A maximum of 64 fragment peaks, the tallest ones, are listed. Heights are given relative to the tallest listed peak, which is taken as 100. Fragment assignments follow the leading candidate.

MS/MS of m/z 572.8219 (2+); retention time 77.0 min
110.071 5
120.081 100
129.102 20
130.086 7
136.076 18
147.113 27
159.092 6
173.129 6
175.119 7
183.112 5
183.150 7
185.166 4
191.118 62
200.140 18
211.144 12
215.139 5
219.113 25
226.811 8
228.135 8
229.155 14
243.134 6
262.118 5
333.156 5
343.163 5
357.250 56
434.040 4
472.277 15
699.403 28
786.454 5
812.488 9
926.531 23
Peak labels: 147.113 (y1 +K), 357.250 (y3 +PI), 472.277 (y4 +D), 699.403 (y6 +NL), 812.488 (y7 +I), 926.531 (y8 +N), 219.113 (b2 +AF), 333.156 (b3 +N), 129.102 (y1-H2O), 130.086 (y1-NH3), 191.118 (a2), 183.150 (internal-PI-CO), 200.140 (internal-NI-CO), 211.144 (internal-PI), 228.135 (internal-NI), 262.118 (internal-FN), 343.163 (internal-NLD), 120.081 (imm F)
Interpretation: AFNINLDPIK (near certain, 99%)
PTMs: none
Chemical formula: C53H85N13O15
Precursor error: +0.4 ppm
Backbone bonds with an ion: 6 of 9
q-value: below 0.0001
From protein: Alpha/beta hydrolase fold-3 domain-containing protein (LOC101244417, A0A3Q7ELK6)
Species: Solanum lycopersicum
Observed mass: 1143.629 Da
Residues the ladder does not order: A1-F2, N5-L6, P8-I9

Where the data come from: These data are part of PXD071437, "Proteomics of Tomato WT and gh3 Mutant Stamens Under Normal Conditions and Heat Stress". Origin (species): Solanum lycopersicum. The sample: strain: Micro-Tom; material: stamens from 10 mm floral buds. Enzyme used for proteolysis: trypsin. Instrument = Q Exactive.